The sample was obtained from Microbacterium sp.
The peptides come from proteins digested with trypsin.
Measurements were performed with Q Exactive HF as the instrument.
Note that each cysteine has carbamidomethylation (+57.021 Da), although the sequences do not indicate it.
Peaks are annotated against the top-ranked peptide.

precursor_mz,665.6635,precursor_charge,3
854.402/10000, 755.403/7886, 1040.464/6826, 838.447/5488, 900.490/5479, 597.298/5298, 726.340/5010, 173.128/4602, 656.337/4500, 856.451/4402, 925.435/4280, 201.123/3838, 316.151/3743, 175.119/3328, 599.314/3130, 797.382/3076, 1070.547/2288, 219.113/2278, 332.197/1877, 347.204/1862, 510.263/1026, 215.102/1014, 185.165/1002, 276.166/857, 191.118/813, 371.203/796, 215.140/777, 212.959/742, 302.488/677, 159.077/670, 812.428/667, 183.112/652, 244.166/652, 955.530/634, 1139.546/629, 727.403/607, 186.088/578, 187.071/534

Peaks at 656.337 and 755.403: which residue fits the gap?
The gap equals 99.066 and corresponds to valine (V), which has a residue mass of 99.068.

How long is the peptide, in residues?
19 residues in total.

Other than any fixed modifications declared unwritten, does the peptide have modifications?
No.

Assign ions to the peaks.
y1 (175.119); y2 (276.166); y3 (347.204); y4 (510.263); y5 (597.298); y6 (726.340); y7 (797.382); y8 (854.402); y9 (925.435); y10 (1040.464); b3 (371.203); b5 (599.314); b6 (656.337); b7 (755.403); b8 (856.451); b10 (1070.547); b8-H2O (838.447); internal DA-CO (159.077); internal VT-CO (173.128); internal VT-H2O (183.112); internal DA (187.071); internal VT (201.123); internal VD (215.102); internal TVD (316.151)

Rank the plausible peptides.
1. RVDLDGVTVDAGAESYATR - 99%